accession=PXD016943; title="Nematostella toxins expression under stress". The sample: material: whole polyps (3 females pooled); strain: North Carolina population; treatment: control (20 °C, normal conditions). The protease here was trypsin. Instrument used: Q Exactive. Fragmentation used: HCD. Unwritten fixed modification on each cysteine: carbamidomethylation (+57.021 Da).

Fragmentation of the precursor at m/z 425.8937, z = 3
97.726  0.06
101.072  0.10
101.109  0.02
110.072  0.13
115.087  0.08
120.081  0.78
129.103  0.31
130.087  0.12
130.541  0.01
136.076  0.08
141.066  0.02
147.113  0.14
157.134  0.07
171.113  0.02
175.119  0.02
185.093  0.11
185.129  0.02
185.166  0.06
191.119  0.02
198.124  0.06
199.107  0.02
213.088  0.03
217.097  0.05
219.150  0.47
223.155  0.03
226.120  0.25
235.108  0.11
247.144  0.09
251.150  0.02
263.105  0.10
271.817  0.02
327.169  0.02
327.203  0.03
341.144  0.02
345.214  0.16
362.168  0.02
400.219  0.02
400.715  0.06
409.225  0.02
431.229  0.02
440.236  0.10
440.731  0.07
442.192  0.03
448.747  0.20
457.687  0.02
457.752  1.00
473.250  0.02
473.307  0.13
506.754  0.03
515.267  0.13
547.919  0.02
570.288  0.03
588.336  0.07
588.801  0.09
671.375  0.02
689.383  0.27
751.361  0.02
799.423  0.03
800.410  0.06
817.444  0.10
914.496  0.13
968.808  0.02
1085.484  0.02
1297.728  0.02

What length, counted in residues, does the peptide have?
Residue count: 11.

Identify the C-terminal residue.
Lysine, K.

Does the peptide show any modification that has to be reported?
No modifications to list.

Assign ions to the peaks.
101.072	Q immonium
101.109	K immonium
120.081	F immonium
129.103	y1-H2O
130.087	y1-NH3
147.113	y1
171.113	int. PT-CO
185.093	int. DP-CO
198.124	int. PQ-CO
199.107	int. PT
213.088	int. DP
219.150	a2
226.120	int. PQ
235.108	int. FD-CO
247.144	b2
263.105	int. FD
327.169	int. PQT
327.203	y3-H2O
341.144	int. DPQ
345.214	y3
362.168	b3
400.219	y7-H2O++
400.715	y7-NH3++
409.225	y7++
442.192	int. DPQT
448.747	y8-H2O++
457.752	y8++
473.307	y4
506.754	y9-NH3++
515.267	y9++
570.288	int. PQTDK
588.336	y5
588.801	y10++
671.375	y6-H2O
689.383	y6
800.410	y7-NH3
817.444	y7
914.496	y8

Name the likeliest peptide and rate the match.
1. VFDPQTDKPTK (confidence 0.99)